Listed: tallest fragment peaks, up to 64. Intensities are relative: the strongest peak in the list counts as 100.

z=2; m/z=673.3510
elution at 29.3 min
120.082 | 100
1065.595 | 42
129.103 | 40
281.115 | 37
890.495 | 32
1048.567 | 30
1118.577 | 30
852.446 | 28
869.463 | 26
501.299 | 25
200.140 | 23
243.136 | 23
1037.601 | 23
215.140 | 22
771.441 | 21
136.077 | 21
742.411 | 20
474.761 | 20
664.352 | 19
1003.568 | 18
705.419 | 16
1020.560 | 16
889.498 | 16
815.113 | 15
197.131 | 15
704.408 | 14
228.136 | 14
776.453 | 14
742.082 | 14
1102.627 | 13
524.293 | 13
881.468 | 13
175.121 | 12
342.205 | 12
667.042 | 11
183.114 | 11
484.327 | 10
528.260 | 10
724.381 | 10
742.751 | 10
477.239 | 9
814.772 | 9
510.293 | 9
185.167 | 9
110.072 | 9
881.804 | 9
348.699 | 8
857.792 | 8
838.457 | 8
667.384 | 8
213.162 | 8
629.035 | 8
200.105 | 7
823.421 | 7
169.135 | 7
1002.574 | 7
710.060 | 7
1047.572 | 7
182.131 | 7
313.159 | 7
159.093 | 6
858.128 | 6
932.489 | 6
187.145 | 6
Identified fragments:
281.115	y2 +FD
477.239	y4 +PV
932.489	y8
1118.577	y9 +W
228.136	b2 +QV
342.205	b5^2+ +WLR
869.463	b7 +GE
1065.595	b9 +PV
852.446	b7-NH3
474.761	b8-H2O^2+
1047.572	b9-H2O
1048.567	b9-NH3
524.293	b9-H2O^2+
200.140	a2
1037.601	a9
664.352	precursor-H2O^2+
169.135	int. PV-CO
197.131	int. PV
120.082	imm F
159.093	imm W
Candidate: QVWLRGEPVFD (confidence 99%)
Modified residues: none
Precursor mass error: +3.6 ppm
Bond coverage: 5 of 10
Taxon: Acididesulfobacillus acetoxydans
Residues whose order the peaks leave open: Q1-V2, L4-R5, G6-E7, P8-V9, F10-D11

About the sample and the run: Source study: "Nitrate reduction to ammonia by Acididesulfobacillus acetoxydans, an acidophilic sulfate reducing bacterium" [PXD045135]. Species: Acididesulfobacillus acetoxydans. The sample: strain: DSM 29876; material: cells; medium: anoxic basal medium with glycerol and yeast extract; time: mid-exponential phase; treatment: nitrate as electron acceptor (20 mM nitrate). The sample was digested using trypsin. For these measurements the instrument was Orbitrap Exploris 480 and fragmentation was done by HCD.